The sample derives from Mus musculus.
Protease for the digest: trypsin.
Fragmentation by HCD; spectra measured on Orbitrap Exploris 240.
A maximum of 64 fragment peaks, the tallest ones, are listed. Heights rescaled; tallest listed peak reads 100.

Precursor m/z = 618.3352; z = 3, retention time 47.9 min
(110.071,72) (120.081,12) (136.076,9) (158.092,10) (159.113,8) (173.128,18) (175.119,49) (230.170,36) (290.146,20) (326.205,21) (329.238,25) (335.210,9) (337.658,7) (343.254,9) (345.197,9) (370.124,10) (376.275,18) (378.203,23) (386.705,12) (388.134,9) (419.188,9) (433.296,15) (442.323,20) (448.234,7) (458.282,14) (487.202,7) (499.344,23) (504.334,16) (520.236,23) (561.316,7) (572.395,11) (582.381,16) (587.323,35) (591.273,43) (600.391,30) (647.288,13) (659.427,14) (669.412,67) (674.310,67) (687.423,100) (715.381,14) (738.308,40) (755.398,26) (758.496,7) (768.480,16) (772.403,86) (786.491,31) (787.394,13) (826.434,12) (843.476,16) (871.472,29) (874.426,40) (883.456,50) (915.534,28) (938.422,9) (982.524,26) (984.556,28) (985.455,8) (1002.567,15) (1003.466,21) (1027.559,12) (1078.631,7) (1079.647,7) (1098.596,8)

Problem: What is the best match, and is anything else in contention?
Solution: (tmt)-DLEQGVVGAHGLLC(cam)R [99%]

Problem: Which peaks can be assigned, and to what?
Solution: 175.12 is y_1; 448.23 is y_3; 561.32 is y_4; 755.40 is y_6; 378.20 is y_6^2; 826.43 is y_7; 883.46 is y_8; 982.52 is y_9; 345.20 is b_1; 458.28 is b_2; 587.32 is b_3; 715.38 is b_4; 772.40 is b_5; 871.47 is b_6; 1027.56 is b_8; 1098.60 is b_9; 158.09 is y_1-NH3; 843.48 is a_6; 110.07 is imm. H; 230.17 is cleaved tag

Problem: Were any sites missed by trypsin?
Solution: Count: 0.

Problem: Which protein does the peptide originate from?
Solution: Glyoxylate reductase/hydroxypyruvate reductase (Grhpr, Q91Z53), residues 44 to 58.